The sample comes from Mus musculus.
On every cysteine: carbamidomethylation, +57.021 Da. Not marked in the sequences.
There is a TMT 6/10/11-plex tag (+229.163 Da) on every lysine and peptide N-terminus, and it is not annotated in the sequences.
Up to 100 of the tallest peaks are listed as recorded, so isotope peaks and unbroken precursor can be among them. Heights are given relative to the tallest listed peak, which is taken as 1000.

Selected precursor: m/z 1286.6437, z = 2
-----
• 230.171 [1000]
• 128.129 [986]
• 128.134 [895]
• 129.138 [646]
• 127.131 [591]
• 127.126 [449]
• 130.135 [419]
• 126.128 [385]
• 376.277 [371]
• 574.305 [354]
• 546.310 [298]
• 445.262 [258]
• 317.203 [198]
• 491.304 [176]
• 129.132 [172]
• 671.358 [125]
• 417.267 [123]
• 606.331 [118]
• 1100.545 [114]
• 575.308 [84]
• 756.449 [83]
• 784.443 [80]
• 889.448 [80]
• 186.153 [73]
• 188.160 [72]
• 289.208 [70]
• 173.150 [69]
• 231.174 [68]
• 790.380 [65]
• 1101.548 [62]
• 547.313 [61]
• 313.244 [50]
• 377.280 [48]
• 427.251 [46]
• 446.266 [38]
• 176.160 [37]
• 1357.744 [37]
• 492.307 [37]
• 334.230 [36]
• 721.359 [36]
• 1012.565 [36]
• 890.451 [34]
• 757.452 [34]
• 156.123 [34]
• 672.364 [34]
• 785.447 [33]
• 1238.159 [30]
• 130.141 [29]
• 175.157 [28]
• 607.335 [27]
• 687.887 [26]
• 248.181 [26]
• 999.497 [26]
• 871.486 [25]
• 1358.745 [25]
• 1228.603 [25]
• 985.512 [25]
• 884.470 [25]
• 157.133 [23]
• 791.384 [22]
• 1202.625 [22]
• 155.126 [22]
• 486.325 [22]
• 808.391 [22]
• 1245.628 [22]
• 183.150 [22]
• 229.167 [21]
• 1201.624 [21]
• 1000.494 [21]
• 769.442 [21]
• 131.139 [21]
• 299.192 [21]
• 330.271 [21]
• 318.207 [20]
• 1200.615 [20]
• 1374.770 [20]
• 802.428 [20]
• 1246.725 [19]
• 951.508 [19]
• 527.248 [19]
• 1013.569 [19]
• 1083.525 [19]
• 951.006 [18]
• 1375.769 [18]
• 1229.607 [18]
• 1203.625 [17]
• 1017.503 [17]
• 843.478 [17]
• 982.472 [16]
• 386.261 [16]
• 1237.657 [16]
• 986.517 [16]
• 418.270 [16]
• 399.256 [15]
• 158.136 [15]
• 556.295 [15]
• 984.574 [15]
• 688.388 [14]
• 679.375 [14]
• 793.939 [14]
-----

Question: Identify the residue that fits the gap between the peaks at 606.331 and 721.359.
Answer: The residue matching the gap of 115.028 is aspartate (D), residue mass 115.027.

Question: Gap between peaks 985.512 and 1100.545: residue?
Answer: It works out to 115.033, which fits aspartate (D) (residue mass 115.027).

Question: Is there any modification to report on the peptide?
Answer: Yes, namely phosphorylation on S12.

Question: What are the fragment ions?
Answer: 376.28 (y1 +K), 491.30 (y2 +D), 606.33 (y3 +D), 721.36 (y4 +D), 317.20 (b1 +S), 445.26 (b2 +Q), 574.31 (b3 +E), 671.36 (b4 +P), 784.44 (b5 +I), 985.51 (b7 +SN), 1100.55 (b8 +D), 1228.60 (b9 +Q), 790.38 (y5-H3PO4), 889.45 (y6-H3PO4), 1374.77 (y8-H3PO4), 687.89 (y8-H3PO4++), 802.43 (y10-H3PO4++), 951.01 (y13-H3PO4++), 427.25 (b2-H2O), 556.30 (b3-H2O), 1083.53 (b8-NH3), 289.21 (a1), 417.27 (a2), 546.31 (a3), 756.45 (a5), 1200.62 (a9), 1237.66 (p-H3PO4++), 486.33 (int QK), 527.25 (int PISND), 230.17 (intact tag), 126.13 (reporter ion), 127.13 (reporter ion), 127.13 (reporter ion), 128.13 (reporter ion), 128.13 (reporter ion), 129.13 (reporter ion), 129.14 (reporter ion), 130.14 (reporter ion), 130.14 (reporter ion), 131.14 (reporter ion), 231.17 (intact tag iso1), 318.21 (b1 iso1), 377.28 (y1 iso1), 418.27 (a2 iso1), 446.27 (b2 iso1), 492.31 (y2 iso1), 547.31 (a3 iso1), 575.31 (b3 iso1), 607.34 (y3 iso1), 672.36 (b4 iso1), 688.39 (y8-H3PO4++ iso1), 757.45 (a5 iso1), 785.45 (b5 iso1), 791.38 (y5-H3PO4 iso1), 890.45 (y6-H3PO4 iso1), 951.51 (y13-H3PO4++ iso1), 986.52 (b7 iso1), 1101.55 (b8 iso1), 1201.62 (a9 iso1), 1202.63 (a9 iso2), 1203.63 (a9 iso3), 1229.61 (b9 iso1), 1238.16 (p-H3PO4++ iso1), 1375.77 (y8-H3PO4 iso1)

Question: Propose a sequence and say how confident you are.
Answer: {"SQEPISNDQKVS[+79.9663]DDDK": 0.99}

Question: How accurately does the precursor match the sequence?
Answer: The error is +2.1 ppm relative to the theoretical m/z of 1286.6410.